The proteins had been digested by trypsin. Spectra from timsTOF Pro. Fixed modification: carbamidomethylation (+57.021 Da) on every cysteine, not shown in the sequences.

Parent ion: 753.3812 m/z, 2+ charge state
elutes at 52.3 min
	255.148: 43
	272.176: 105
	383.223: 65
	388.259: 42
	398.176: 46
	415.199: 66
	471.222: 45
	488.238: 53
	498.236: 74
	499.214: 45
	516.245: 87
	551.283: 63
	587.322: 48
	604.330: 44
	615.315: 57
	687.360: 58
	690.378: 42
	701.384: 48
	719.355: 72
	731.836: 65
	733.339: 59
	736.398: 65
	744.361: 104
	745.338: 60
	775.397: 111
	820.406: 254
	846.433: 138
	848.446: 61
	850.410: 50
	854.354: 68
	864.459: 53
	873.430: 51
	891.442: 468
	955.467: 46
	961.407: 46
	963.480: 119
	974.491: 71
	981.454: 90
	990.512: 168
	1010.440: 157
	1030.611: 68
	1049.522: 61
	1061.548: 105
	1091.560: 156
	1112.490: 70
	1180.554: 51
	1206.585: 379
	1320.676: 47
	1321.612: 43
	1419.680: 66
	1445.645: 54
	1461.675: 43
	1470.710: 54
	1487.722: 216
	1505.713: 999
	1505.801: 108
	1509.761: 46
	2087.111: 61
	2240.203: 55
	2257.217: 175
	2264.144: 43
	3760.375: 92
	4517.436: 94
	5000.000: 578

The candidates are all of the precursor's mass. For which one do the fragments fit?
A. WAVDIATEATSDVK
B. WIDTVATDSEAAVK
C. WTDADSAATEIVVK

The answer is B.

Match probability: 0.99
What each peak is: {"388.259": "y4", "604.330": "y6", "719.355": "y7", "820.406": "y8", "891.442": "y9", "990.512": "y10", "1091.560": "y11", "1206.585": "y12", "415.199": "b3", "516.245": "b4", "615.315": "b5", "873.430": "y9-18", "498.236": "b4-18", "272.176": "a2", "587.322": "a5"}